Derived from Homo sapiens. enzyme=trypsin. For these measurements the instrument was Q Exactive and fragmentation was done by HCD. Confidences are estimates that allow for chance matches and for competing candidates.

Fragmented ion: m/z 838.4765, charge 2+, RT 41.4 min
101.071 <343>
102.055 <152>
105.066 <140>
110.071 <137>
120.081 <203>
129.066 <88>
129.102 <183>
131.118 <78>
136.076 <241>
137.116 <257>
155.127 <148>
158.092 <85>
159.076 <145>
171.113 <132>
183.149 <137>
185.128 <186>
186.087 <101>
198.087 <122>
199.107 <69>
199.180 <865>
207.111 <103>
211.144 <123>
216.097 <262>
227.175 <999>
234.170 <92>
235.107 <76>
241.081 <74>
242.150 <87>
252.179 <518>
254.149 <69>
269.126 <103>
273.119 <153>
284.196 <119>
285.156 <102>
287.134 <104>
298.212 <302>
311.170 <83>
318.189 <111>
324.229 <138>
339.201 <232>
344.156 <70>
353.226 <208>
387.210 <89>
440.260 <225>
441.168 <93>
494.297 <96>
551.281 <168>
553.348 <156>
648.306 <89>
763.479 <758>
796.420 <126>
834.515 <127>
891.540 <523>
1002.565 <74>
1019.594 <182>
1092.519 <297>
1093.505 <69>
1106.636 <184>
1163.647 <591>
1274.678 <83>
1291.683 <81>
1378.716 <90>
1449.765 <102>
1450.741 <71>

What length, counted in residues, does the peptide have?
Residues: 17.

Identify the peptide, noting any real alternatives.
LLASQGSQGAPLLSTPK[Label:13C(6)15N(2)]
Match probability: 0.99

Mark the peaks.
- 101.071: Imm-Q
- 129.066: int(GA)
- 137.116: y(1)-H2O+
- 155.127: y(1)+
- 158.092: int(QG-CO)
- 159.076: int(AS)
- 171.113: int(TP-CO)
- 183.149: int(PL-CO)
- 185.128: int(LA)
- 186.087: int(QG)
- 198.087: int(SQ-H2O)
- 199.107: int(TP)
- 199.180: a(2)+
- 211.144: int(PL)
- 216.097: int(SQ)
- 227.175: b(2)+
- 234.170: y(2)-H2O+
- 252.179: y(2)+
- 269.126: int(ASQ-H2O)
- 273.119: int(SQG)
- 287.134: int(ASQ)
- 298.212: b(3)+
- 324.229: int(PLL)
- 339.201: int(GAPL)
- 344.156: int(ASQG)
- 353.226: y(3)+
- 440.260: y(4)+
- 553.348: y(5)+
- 763.479: y(7)+
- 834.515: y(8)+
- 891.540: y(9)+
- 1002.565: y(10)-NH3+
- 1019.594: y(10)+
- 1106.636: y(11)+
- 1163.647: y(12)+
- 1274.678: y(13)-NH3+
- 1449.765: y(15)+

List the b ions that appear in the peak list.
b2 and b3.

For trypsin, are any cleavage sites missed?
Missed cleavages: none.

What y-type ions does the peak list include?
y1, y2, y3, y4, y5, y7, y8, y9, y10, y11, y12 and y15.